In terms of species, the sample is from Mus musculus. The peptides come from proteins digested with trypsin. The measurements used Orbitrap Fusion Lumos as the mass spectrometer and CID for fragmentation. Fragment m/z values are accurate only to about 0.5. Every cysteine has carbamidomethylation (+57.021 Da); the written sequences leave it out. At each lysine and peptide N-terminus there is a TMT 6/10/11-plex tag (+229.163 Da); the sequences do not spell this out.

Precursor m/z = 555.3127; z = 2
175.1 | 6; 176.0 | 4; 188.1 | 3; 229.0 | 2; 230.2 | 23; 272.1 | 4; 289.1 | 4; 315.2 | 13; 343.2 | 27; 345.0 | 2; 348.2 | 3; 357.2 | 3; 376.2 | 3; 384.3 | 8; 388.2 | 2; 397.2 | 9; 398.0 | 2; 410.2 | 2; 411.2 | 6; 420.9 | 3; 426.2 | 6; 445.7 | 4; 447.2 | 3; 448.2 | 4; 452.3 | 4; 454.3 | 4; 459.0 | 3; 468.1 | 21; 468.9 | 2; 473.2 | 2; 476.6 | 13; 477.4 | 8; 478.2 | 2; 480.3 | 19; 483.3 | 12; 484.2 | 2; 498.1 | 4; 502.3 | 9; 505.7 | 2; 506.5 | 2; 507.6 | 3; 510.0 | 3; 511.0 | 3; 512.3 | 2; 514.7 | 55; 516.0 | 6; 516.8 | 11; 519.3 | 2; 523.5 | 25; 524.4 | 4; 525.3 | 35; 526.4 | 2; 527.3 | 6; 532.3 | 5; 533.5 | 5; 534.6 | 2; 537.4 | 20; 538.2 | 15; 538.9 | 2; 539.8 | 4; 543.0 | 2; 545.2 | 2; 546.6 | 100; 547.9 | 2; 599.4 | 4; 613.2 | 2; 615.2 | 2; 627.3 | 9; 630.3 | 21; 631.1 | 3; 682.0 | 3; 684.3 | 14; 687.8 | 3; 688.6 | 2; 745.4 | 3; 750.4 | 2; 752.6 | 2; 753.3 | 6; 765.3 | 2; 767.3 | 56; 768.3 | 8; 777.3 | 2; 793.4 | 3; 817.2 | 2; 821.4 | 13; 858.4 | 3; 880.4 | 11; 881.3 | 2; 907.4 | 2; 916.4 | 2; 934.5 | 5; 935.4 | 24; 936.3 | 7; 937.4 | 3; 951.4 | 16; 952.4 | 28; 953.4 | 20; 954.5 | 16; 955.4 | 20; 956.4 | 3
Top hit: LHFGHNR
Chance of being right: 99%
Competing matches: -
Formula: C47[13C]4H77N16[15N]O11
Calculated mass: 1108.6093 Da
Mass error: +1.4 ppm
Matched intensity: 40%
Bonds covered: 6 of 6
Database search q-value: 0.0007
Protein's organism: Mus musculus
Stretches of unproven order: none
Fragment assignments: parent-H2O++ = 546.6, y6 = 767.3, b1 = 343.2, b6 = 935.4, y5 = 630.3, b2 = 480.3, b4 = 684.3, b5 = 821.4, a1 = 315.2, y4 = 483.3, b3 = 627.3, y6 iso1 = 768.3, b6 iso1 = 936.3, y3 = 426.2, y1 = 175.1, a2 = 452.3, y2 = 289.1, a3 = 599.4, y5 iso1 = 631.1, y4 iso1 = 484.2, y5-NH3 = 613.2